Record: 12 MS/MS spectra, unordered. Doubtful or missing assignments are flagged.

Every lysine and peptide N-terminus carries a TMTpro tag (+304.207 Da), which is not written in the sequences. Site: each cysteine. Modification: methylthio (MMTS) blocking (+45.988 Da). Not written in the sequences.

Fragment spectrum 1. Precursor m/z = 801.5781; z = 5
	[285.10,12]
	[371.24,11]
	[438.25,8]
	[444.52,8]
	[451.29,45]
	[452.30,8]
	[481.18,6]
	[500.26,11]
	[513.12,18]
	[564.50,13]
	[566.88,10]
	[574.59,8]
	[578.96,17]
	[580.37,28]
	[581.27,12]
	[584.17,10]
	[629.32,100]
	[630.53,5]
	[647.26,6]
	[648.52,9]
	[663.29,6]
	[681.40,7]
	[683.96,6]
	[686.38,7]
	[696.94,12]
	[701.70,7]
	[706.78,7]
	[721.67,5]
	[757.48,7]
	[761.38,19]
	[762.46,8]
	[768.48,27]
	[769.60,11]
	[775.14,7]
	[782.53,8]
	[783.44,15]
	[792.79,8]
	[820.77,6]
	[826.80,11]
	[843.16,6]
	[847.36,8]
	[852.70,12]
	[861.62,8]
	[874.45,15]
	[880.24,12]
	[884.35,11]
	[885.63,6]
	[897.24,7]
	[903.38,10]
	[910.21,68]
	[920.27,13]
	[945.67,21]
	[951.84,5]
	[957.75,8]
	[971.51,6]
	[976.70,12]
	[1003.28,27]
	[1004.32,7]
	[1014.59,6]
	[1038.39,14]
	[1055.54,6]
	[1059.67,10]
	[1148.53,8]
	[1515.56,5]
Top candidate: LLDDISNGYDDSEDGGHTLGDPSYSYETTEK picked at isotope +2
Match probability: 0.95
Measured neutral mass: 4002.854 Da (M+2 peak)
Annotation:
* 451.29 = y1
* 452.30 = y1 13C
* 566.88 = b8²⁺
* 580.37 = y2
* 581.27 = y2 13C
* 648.52 = b9²⁺
* 681.40 = y3
* 761.38 = b4
* 762.46 = b4 13C
* 782.53 = y4
* 874.45 = b5
* 903.38 = y22³⁺
* 1014.59 = y25³⁺

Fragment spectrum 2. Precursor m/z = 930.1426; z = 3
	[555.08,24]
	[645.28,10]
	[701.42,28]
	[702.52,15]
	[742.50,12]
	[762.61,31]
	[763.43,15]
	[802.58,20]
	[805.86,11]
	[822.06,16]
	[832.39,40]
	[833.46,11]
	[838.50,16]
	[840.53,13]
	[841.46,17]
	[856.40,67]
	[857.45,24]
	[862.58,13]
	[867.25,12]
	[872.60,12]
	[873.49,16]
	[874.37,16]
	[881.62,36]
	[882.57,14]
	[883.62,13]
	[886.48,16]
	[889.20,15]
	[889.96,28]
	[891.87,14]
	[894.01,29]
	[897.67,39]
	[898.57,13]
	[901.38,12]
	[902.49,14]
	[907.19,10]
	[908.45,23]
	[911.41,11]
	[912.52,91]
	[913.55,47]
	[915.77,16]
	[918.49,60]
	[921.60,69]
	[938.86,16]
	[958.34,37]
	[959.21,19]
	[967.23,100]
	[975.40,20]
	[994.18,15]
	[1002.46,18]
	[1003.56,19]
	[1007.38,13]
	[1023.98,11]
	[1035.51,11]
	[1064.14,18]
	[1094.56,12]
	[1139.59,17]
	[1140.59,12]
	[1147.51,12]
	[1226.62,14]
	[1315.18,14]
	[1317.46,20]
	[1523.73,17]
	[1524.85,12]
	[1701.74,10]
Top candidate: TATYN[Deamidated]GPPASPSLSHEATPLSQTR
Match probability: 0.45
Measured neutral mass: 2787.406 Da
Annotation:
* 645.28 = y19³⁺
* 701.42 = y6
* 702.52 = y6 13C
* 762.61 = y14²⁺
* 802.58 = y7
* 805.86 = y15²⁺
* 832.39 = y16-H2O²⁺
* 838.50 = b5-H2O
* 841.46 = y16²⁺
* 856.40 = b5
* 857.45 = b5 13C
* 873.49 = y8
* 889.96 = y17²⁺
* 894.01 = b15²⁺
* 938.86 = y18²⁺
* 958.34 = b16²⁺
* 967.23 = y19²⁺
* 994.18 = b17²⁺
* 1002.46 = y9
* 1035.51 = b18-H2O²⁺
* 1139.59 = y10
* 1140.59 = y10 13C
* 1226.62 = y11
* 1523.73 = y14
* 1524.85 = y14 13C

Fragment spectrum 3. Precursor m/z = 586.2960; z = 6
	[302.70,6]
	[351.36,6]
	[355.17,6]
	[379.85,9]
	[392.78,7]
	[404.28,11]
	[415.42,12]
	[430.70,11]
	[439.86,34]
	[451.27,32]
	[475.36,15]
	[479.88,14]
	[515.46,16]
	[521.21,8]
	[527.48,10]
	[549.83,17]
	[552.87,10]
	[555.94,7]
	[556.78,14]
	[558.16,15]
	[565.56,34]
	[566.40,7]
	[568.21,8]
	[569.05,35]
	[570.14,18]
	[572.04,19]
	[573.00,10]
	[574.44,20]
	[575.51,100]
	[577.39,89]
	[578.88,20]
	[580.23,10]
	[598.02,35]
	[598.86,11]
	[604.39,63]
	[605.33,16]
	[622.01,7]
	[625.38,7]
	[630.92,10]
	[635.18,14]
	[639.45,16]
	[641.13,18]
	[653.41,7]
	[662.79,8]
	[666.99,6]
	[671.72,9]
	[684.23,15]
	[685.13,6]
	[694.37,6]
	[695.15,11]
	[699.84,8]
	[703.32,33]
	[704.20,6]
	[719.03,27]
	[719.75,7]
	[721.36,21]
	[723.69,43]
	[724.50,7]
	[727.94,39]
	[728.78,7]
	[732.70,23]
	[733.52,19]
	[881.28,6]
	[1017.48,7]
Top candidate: VAEPGAEATSSTGEESGSEHPPAVPMHNK picked at isotope +1
Match probability: 0.98
Measured neutral mass: 3511.732 Da (M+1 peak)
Annotation:
* 404.28 = b1
* 451.27 = y1
* 475.36 = b2
* 515.46 = y6²⁺ or b8²⁺
* 565.56 = y2
* 566.40 = y2 13C
* 598.02 = y14³⁺
* 604.39 = b3
* 605.33 = b3 13C
* 641.13 = y15³⁺
* 703.32 = y17³⁺

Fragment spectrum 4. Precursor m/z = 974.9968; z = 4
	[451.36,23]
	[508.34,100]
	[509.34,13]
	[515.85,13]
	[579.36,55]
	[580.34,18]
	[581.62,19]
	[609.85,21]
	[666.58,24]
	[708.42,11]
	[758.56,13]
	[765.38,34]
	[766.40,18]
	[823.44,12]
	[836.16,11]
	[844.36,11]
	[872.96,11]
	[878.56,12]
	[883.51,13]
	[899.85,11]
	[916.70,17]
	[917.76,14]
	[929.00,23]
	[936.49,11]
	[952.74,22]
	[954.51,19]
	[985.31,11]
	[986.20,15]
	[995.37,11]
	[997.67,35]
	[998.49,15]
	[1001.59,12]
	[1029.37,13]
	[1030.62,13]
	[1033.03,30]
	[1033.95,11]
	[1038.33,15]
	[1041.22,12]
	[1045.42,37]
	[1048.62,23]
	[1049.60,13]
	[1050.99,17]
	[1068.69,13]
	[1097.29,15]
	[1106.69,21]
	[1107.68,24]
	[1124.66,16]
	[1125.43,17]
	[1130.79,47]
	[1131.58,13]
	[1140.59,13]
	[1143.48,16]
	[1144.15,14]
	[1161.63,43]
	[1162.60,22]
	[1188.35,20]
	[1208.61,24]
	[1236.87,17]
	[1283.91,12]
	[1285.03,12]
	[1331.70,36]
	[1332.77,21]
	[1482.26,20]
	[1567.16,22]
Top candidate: LENNSSVLGLN[Deamidated]GNSGAAGGGGGWNDNTSLLWAGK
Match probability: 0.65
Lower-ranked matches: LENNSSVLGLNGN[Deamidated]SGAAGGGGGWNDNTSLLWAGK 0.15
Measured neutral mass: 3895.958 Da
Annotation under the best match:
* 451.36 = y1
* 508.34 = y2
* 509.34 = y2 13C
* 579.36 = y3
* 580.34 = y3 13C
* 765.38 = y4
* 766.40 = y4 13C
* 878.56 = y5
* 883.51 = y13²⁺
* 952.74 = b17²⁺
* 997.67 = y17²⁺
* 1030.62 = b7-H2O
* 1033.03 = y18²⁺
* 1038.33 = b20²⁺
* 1048.62 = b7
* 1049.60 = b7 13C
* 1068.69 = y19²⁺
* 1097.29 = y20²⁺
* 1140.59 = y21²⁺
* 1161.63 = b8
* 1162.60 = b8 13C
* 1188.35 = b23²⁺
* 1283.91 = y24²⁺
* 1331.70 = b10
* 1332.77 = b10 13C

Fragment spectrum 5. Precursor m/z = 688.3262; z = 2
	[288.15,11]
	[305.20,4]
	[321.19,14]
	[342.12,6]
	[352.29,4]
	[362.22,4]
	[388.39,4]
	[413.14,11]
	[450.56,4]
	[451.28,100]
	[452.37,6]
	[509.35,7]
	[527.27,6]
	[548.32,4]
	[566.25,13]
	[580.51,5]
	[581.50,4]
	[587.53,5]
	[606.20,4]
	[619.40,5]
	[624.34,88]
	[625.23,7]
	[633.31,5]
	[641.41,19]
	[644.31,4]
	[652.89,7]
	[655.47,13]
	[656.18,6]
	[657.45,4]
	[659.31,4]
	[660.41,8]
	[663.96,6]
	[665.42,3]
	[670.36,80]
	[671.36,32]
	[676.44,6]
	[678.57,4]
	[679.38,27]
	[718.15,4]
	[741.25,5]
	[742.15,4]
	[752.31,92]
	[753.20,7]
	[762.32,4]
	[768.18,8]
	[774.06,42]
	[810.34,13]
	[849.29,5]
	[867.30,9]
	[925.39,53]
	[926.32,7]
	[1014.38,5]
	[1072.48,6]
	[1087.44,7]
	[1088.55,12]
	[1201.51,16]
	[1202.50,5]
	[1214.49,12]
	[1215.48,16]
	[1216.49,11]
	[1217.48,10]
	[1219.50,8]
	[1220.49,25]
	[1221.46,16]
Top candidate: GFN[Deamidated]GEDFER
Match probability: 0.99
Measured neutral mass: 1374.638 Da
Annotation:
* 362.22 = b1
* 451.28 = y3
* 452.37 = y3 13C
* 509.35 = b2
* 548.32 = y4-H2O
* 566.25 = y4
* 624.34 = b3
* 625.23 = b3 13C
* 679.38 = parent-H2O²⁺
* 752.31 = y6
* 753.20 = y6 13C
* 810.34 = b5
* 849.29 = y7-H2O
* 867.30 = y7
* 925.39 = b6
* 926.32 = b6 13C
* 1014.38 = y8
* 1072.48 = b7
* 1201.51 = b8
* 1202.50 = b8 13C

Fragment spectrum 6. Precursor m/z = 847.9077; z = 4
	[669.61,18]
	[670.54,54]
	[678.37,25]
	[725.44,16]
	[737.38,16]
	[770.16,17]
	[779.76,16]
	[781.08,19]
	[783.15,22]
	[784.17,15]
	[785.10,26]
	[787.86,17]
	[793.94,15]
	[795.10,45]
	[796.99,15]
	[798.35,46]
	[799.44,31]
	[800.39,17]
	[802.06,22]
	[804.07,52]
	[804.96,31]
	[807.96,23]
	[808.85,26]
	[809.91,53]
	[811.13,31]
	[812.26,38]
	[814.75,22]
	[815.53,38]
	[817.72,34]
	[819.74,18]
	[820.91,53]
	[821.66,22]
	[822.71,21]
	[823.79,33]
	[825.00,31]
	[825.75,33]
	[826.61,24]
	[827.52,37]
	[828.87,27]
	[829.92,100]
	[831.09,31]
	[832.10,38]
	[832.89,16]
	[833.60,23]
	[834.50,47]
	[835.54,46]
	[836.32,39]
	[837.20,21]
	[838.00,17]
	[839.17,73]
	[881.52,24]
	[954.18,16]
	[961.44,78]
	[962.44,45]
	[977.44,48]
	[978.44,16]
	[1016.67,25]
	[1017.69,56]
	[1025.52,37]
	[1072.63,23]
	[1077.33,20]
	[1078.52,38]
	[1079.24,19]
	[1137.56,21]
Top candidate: LVPRPGSGSSSGSSNSGSQP[Oxidation]GSHPGSQSGSGER
Match probability: 0.15
Lower-ranked matches: LVPRPGSGSSSGSSNSGSQPGSHP[Oxidation]GSQSGSGER 0.15
Measured neutral mass: 3387.602 Da
Annotation under the best match:
* 737.38 = b13²⁺
* 781.08 = b14²⁺
* 881.52 = b16²⁺
* 961.44 = y10
* 962.44 = y10 13C
* 1017.69 = b19²⁺

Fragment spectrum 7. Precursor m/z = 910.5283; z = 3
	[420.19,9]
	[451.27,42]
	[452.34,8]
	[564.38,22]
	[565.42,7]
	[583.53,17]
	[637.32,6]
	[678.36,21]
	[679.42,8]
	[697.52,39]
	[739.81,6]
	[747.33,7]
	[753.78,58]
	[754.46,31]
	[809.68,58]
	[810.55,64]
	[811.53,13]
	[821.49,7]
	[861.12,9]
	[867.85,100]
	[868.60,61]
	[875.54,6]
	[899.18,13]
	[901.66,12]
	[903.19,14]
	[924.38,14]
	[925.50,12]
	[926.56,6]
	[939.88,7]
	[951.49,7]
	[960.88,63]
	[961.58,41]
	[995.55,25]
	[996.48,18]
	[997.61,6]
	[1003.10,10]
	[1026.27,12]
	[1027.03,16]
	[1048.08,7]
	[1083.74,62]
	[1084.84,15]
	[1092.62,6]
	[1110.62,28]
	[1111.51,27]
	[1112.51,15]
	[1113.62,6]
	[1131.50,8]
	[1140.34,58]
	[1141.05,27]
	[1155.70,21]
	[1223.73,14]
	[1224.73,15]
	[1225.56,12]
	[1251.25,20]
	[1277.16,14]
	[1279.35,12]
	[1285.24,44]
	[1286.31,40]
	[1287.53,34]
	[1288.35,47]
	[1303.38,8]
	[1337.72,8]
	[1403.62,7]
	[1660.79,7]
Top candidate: DLKAEN[Deamidated]LLLDADMNIK
Match probability: 0.90
Measured neutral mass: 2728.563 Da
Annotation:
* 420.19 = b1
* 451.27 = y1
* 452.34 = y1 13C
* 564.38 = y2
* 565.42 = y2 13C
* 583.53 = b5²⁺
* 678.36 = y3
* 679.42 = y3 13C
* 697.52 = b7²⁺
* 753.78 = b8²⁺
* 809.68 = y4
* 810.55 = b9²⁺
* 867.85 = b10²⁺
* 924.38 = y5
* 960.88 = b12²⁺
* 995.55 = y6
* 996.48 = y6 13C
* 1027.03 = b13²⁺
* 1083.74 = b14²⁺
* 1092.62 = y7-H2O
* 1110.62 = y7
* 1140.34 = b15²⁺
* 1155.70 = y15²⁺
* 1223.73 = y8

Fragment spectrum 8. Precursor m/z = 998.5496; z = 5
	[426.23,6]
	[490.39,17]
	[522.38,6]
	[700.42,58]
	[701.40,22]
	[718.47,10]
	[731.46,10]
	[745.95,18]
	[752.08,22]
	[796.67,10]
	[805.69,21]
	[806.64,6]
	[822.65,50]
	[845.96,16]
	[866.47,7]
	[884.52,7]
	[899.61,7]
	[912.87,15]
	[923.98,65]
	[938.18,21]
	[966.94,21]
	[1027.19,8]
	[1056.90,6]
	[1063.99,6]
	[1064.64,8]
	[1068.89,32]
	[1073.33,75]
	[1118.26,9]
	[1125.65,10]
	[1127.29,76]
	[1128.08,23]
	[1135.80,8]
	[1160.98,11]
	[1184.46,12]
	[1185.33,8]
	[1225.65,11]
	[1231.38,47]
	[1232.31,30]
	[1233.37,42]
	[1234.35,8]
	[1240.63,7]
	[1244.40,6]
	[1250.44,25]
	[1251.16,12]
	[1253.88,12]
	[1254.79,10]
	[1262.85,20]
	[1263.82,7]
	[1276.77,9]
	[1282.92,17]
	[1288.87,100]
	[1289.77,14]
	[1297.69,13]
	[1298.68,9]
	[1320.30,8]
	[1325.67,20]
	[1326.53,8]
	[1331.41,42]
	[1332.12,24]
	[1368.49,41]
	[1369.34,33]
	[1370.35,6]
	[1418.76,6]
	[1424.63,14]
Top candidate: NAPLPSLQN[Deamidated]GPNTPNKPSSPPPPQQFVVQHSLFGSPVAK picked at isotope +1
Match probability: 0.85
Measured neutral mass: 4987.712 Da (M+1 peak)
Annotation:
* 490.39 = b2
* 522.38 = y2
* 700.42 = b4
* 701.40 = b4 13C
* 718.47 = y4
* 805.69 = y5 or b13²⁺
* 866.47 = b6-H2O
* 884.52 = b6
* 912.87 = y23³⁺
* 1056.90 = y24³⁺
* 1125.65 = b8
* 1127.29 = b16²⁺ or y26³⁺
* 1135.80 = y18²⁺
* 1160.98 = y27³⁺
* 1184.46 = y19²⁺
* 1231.38 = y29³⁺
* 1240.63 = b9
* 1253.88 = b19-H2O²⁺
* 1262.85 = b19²⁺
* 1297.69 = b10
* 1298.68 = b10 13C
* 1331.41 = y32³⁺
* 1368.49 = y23²⁺

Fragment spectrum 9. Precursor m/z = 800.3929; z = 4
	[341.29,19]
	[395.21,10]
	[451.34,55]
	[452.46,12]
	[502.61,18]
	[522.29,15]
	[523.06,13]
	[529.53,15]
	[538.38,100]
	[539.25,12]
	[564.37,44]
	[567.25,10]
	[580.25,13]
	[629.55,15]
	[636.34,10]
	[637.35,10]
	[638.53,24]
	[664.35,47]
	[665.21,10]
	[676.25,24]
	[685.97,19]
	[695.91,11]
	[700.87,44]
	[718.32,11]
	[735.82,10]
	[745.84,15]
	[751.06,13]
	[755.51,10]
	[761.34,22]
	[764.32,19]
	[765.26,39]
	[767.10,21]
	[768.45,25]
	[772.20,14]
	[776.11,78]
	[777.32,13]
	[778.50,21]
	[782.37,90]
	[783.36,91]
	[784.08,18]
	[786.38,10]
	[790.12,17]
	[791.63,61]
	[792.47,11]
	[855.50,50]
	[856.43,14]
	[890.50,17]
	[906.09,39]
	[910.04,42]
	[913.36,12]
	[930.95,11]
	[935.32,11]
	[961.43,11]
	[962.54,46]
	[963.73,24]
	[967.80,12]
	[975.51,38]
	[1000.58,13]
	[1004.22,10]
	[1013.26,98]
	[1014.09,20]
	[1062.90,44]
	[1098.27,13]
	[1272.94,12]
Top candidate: MVEPENAVTITPLRPEDDYS[Phospho]PRER
Match probability: 0.60
Lower-ranked matches: MVEPENAVTITPLRPEDDY[Phospho]SPRER 0.25
Measured neutral mass: 3197.542 Da
Annotation under the best match:
* 538.38 = y12³⁺ or b7²⁺
* 664.35 = b3
* 665.21 = b3 13C
* 761.34 = b4
* 776.11 = parent-H3PO4⁴⁺
* 855.50 = y13²⁺
* 890.50 = b5
* 906.09 = y14²⁺
* 962.54 = y15²⁺
* 1013.26 = y16²⁺
* 1062.90 = y17²⁺
* 1098.27 = y18²⁺
* 1272.94 = b20-H3PO4²⁺

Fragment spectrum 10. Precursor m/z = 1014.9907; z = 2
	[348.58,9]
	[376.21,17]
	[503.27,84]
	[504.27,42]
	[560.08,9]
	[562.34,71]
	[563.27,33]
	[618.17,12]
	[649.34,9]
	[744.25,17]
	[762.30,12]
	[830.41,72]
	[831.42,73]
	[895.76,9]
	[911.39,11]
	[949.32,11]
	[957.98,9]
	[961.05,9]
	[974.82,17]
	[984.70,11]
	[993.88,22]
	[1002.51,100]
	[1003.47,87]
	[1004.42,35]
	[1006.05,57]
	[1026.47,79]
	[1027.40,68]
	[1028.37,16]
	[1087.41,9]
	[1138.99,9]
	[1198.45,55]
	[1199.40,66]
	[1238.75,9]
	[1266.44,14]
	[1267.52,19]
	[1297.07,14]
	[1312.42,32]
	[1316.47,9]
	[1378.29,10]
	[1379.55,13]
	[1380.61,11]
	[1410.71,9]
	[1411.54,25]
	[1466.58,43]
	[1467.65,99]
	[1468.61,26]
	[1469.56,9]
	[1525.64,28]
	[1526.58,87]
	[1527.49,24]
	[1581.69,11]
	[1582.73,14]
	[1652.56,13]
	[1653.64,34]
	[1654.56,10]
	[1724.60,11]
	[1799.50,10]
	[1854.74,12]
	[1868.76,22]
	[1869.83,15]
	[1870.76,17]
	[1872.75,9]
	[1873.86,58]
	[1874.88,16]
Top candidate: AADSICDGDLVDSQIR picked at isotope +1
Match probability: 0.99
Measured neutral mass: 2027.967 Da (M+1 peak)
Annotation:
* 376.21 = b1
* 503.27 = y4
* 562.34 = b3
* 563.27 = b3 13C
* 618.17 = y5
* 649.34 = b4
* 744.25 = b5-H2O
* 762.30 = b5
* 830.41 = y7
* 911.39 = b6
* 1002.51 = y9
* 1026.47 = b7
* 1198.45 = b9
* 1266.44 = y11
* 1379.55 = y12
* 1380.61 = y12 13C
* 1410.71 = b11
* 1466.58 = y13
* 1525.64 = b12
* 1581.69 = y14
* 1652.56 = y15

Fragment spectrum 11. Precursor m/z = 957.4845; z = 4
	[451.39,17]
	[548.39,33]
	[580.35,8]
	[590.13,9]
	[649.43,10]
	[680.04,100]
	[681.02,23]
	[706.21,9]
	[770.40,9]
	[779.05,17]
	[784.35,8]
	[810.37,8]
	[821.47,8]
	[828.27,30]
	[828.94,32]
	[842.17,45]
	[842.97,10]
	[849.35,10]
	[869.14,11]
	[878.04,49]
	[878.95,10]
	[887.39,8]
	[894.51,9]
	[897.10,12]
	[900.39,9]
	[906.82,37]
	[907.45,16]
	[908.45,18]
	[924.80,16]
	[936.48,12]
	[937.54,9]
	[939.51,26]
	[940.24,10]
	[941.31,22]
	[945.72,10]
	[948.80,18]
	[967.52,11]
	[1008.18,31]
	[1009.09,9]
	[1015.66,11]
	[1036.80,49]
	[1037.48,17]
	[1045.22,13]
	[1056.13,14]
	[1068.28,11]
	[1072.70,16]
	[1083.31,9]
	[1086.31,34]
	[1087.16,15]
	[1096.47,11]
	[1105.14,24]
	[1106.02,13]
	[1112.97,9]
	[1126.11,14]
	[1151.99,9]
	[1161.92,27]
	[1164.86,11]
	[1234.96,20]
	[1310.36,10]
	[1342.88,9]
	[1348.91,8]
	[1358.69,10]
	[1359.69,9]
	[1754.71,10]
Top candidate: FQNSSVEDDDDVVFIEPVQPPPPSVPVVADQR picked at isotope +1
Match probability: 0.90
Measured neutral mass: 3825.909 Da (M+1 peak)
Annotation:
* 580.35 = b2
* 680.04 = y13²⁺
* 784.35 = y7
* 842.17 = y16²⁺
* 878.04 = b13²⁺
* 906.82 = y17²⁺
* 939.51 = a6
* 967.52 = b6
* 1008.18 = b15²⁺
* 1036.80 = y19²⁺
* 1072.70 = b16²⁺
* 1086.31 = y20²⁺
* 1096.47 = b7
* 1164.86 = y11
* 1234.96 = b19²⁺
* 1358.69 = y13
* 1359.69 = y13 13C
* 1754.71 = b13

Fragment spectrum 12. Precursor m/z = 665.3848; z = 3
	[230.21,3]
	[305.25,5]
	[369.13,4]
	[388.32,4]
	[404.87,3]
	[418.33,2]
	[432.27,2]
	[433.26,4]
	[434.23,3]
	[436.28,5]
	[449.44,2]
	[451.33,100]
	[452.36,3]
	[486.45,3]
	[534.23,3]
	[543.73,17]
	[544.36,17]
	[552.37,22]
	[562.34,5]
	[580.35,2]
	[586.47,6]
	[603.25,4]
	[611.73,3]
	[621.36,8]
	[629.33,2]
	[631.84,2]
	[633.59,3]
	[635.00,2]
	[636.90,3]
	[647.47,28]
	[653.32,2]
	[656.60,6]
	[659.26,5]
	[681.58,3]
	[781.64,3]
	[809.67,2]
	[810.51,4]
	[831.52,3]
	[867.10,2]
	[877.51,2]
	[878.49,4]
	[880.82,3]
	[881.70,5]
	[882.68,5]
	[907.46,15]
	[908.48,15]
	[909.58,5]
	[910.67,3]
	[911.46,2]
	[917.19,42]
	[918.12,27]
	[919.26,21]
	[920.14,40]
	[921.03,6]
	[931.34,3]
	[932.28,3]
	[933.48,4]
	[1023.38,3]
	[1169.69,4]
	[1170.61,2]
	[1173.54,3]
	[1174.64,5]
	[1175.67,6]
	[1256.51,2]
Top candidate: KAYDGFASIGISR picked at isotope +1
Match probability: 0.65
Measured neutral mass: 1993.133 Da (M+1 peak)
Annotation:
* 432.27 = y4
* 543.73 = b4²⁺
* 681.58 = b7²⁺
* 781.64 = b9²⁺
* 907.46 = y9
* 1256.51 = y12

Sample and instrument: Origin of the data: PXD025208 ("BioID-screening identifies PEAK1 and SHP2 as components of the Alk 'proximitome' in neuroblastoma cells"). Species sampled: Homo sapiens. Proteolytic enzyme: trypsin. Fragmentation: CID; instrument: Orbitrap Fusion Lumos. MS2 resolution: low (0.5 m/z tolerance).